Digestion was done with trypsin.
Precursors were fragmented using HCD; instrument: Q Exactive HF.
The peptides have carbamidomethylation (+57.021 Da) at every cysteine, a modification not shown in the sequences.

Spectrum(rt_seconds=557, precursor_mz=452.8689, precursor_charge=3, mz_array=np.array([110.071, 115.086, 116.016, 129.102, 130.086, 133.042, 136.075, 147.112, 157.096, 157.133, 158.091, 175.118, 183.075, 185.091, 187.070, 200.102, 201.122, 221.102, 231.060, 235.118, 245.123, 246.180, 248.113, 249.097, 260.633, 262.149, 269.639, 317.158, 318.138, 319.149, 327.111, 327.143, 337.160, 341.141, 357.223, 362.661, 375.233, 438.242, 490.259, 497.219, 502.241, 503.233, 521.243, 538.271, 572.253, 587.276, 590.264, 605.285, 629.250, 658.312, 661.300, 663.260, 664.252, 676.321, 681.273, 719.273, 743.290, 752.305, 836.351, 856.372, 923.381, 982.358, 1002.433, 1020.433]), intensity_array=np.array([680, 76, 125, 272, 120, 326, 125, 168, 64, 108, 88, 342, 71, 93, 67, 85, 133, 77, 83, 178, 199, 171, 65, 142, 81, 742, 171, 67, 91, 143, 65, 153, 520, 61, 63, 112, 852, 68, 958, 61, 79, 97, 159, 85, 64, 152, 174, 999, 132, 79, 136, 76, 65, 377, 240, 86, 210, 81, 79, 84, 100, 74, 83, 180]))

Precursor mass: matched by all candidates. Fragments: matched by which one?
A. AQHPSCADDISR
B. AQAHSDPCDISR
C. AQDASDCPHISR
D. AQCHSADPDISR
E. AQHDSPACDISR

Option: A; peptide: AQHPSCADDISR. The number of matched b and y ions is 16 for A, 6 for B, 5 for C, 7 for D and 8 for E.

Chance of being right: 99%
Peaks accounted for: 175.118 [y1] | 262.149 [y2] | 375.233 [y3] | 490.259 [y4] | 605.285 [y5] | 676.321 [y6] | 836.351 [y7] | 923.381 [y8] | 1020.433 [y9] | 200.102 [b2] | 337.160 [b3] | 521.243 [b5] | 681.273 [b6] | 341.141 [b6 2+] | 752.305 [b7] | 982.358 [b9] | 158.091 [y1-NH3] | 245.123 [y2-NH3] | 357.223 [y3-H2O] | 587.276 [y5-H2O] | 658.312 [y6-H2O] | 1002.433 [y9-H2O] | 183.075 [b2-NH3] | 319.149 [b3-H2O] | 503.233 [b5-H2O] | 663.260 [b6-H2O] | 664.252 [b6-NH3] | 157.096 [PS-CO internal] | 185.091 [PS internal] | 187.070 [AD internal] | 201.122 [IS internal] | 231.060 [DD internal] | 235.118 [HP internal] | 110.071 [immonium H] | 133.042 [immonium C(cam)]